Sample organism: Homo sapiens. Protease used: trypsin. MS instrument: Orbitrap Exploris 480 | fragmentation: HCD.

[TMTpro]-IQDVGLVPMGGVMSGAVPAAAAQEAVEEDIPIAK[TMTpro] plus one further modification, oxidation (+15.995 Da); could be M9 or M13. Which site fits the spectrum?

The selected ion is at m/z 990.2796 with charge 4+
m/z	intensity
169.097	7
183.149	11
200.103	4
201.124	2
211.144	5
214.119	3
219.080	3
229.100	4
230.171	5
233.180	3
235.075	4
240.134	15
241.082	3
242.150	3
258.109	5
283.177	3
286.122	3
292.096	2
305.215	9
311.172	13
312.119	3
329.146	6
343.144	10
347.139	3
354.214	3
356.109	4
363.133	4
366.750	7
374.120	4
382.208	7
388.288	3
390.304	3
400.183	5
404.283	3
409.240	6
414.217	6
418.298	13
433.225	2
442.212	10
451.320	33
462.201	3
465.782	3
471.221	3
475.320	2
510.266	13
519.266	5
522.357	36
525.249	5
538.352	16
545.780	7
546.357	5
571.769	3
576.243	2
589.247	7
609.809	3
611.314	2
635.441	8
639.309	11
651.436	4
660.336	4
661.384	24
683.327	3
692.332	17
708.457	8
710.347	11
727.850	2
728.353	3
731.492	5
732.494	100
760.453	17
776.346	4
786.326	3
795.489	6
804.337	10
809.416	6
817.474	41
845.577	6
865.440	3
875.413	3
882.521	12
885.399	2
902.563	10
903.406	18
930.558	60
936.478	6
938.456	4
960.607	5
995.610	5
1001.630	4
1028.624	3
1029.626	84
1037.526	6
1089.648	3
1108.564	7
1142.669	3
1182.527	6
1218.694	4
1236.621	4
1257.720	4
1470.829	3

With the modification on M13 there is a fit to b9 at 1257.720 and b12 at 1470.829; with it on M9 there is not. The modification is placed on M13, which gives [TMTpro]-IQDVGLVPMGGVM[Oxidation]SGAVPAAAAQEAVEEDIPIAK[TMTpro].

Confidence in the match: almost certain
Marked peaks: 451.320 -> y1 | 522.357 -> y2 | 635.441 -> y3 | 732.494 -> y4 | 366.750 -> y4(2+) | 845.577 -> y5 | 960.607 -> y6 | 1089.648 -> y7 | 1218.694 -> y8 | 418.298 -> b1 | 546.357 -> b2 | 661.384 -> b3 | 760.453 -> b4 | 817.474 -> b5 | 930.558 -> b6 | 1029.626 -> b7 | 1257.720 -> b9 | 1470.829 -> b12 | 390.304 -> a1 | 902.563 -> a6 | 1001.630 -> a7 | 169.097 -> int PA | 183.149 -> int IP-CO | 200.103 -> int AQ | 211.144 -> int IP | 214.119 -> int GGV | 229.100 -> int PM | 235.075 -> int M[Oxidation]S | 240.134 -> int PAA | 258.109 -> int QE | 286.122 -> int PMG | 292.096 -> int M[Oxidation]SG | 311.172 -> int PAAA | 329.146 -> int AQE | 343.144 -> int PMGG | 356.109 -> int EED-H2O | 363.133 -> int M[Oxidation]SGA | 374.120 -> int EED | 382.208 -> int PAAAA | 400.183 -> int QDVG | 442.212 -> int PMGGV | 510.266 -> int PAAAAQ | 589.247 -> int PMGGVM[Oxidation] | 305.215 -> intact tag